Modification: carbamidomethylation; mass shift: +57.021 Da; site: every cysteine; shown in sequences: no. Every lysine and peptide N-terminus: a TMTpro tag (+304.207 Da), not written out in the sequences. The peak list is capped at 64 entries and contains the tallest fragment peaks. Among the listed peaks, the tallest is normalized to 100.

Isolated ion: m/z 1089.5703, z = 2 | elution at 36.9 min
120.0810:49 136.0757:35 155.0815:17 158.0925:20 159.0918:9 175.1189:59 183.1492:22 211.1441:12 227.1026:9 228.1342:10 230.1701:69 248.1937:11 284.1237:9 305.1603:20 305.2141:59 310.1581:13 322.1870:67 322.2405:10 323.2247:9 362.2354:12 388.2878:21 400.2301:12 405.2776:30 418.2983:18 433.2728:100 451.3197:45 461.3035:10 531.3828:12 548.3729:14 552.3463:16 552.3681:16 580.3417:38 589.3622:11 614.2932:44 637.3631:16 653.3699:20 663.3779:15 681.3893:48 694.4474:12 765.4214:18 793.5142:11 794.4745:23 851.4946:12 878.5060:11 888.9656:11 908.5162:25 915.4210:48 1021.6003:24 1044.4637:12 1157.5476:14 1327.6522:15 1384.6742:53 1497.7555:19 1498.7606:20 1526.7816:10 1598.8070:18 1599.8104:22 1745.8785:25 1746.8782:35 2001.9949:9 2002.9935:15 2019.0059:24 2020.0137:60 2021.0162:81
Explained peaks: 120.0810 = immonium F, 136.0757 = immonium Y, 158.0925 = y1-NH3, 175.1189 = y1, 228.1342 = internal-IGG, 305.1603 = y2-NH3, 305.2141 = whole tag, 322.1870 = y2, 405.2776 = a1, 433.2728 = b1, 552.3463 = a2, 580.3417 = b2, 614.2932 = y4, 663.3779 = b3-H2O, 681.3893 = b3, 794.4745 = b4, 851.4946 = b5, 908.5162 = b6, 915.4210 = y7, 1021.6003 = b7, 1044.4637 = y8, 1157.5476 = y9, 1327.6522 = y11, 1384.6742 = y12, 1497.7555 = y13, 1498.7606 = y13 isotope, 1598.8070 = y14, 1599.8104 = y14 isotope, 1745.8785 = y15, 1746.8782 = y15 isotope
Potential peptides:
- QFTIGGLLEATEYEFR - 99%
PTMs: only the fixed ones
Chemical formula: C94[13C]7H153N21[15N]2O30
Theoretical neutral mass: 2177.1329 Da
Explained intensity: 60%
Backbone bonds with an ion: 12 of 15
Source protein: Titin (Ttn, A2ASS6)
Taxon: Mus musculus
Precursor neutral mass: 2177.126 Da

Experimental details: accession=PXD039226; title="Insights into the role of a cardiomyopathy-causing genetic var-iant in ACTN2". The sample was taken from Mus musculus. Sample conditions: strain: C57BL/6J; material: embryonic heart ventricle; time: embryonic day 15.5; multiplexed genotypes: wild type and homozygous Actn2 p.Met228Thr (6 each). Digest: trypsin. Tandem mass spectra were obtained on Q Exactive HF.